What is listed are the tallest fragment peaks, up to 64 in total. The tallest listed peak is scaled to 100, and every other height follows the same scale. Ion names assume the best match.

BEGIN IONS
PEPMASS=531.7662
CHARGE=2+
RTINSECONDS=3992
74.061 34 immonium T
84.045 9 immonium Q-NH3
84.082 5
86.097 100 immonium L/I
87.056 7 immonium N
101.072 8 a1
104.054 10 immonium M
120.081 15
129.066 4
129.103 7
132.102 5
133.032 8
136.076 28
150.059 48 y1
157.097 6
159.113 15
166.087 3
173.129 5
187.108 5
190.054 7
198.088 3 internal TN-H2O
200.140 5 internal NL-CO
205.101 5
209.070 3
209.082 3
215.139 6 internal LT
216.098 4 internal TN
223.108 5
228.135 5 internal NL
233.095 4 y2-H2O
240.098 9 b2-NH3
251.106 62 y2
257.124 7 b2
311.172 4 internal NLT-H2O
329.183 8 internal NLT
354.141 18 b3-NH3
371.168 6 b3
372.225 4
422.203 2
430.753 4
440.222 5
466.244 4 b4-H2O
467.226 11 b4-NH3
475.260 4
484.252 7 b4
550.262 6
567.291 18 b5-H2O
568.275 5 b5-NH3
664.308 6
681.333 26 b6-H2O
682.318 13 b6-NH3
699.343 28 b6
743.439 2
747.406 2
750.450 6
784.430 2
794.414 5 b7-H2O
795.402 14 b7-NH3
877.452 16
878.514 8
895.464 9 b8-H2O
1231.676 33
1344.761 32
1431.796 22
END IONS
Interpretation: QQNLTNITM (secure)
Elemental formula: C43H75N13O16S; Monoisotopic mass: 1061.5175 Da; Precursor error: +0.3 ppm; Share of listed intensity explained: 64%; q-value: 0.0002; Protein match: Exocyst complex component 4 (EXOC4, Q96A65); Precursor neutral mass: 1061.518 Da; Stretches of unproven order: T5-N6

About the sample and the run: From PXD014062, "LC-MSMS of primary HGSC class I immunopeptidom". The biological source of the sample is Homo sapiens. Sample details: material: ovarian tumor tissue; clinical group: high-grade serous ovarian carcinoma; extract: MHC class I immunoprecipitated peptides (W6/32). No enzymatic digestion preceded the measurement of these peptides. Spectra were acquired on Q Exactive HF.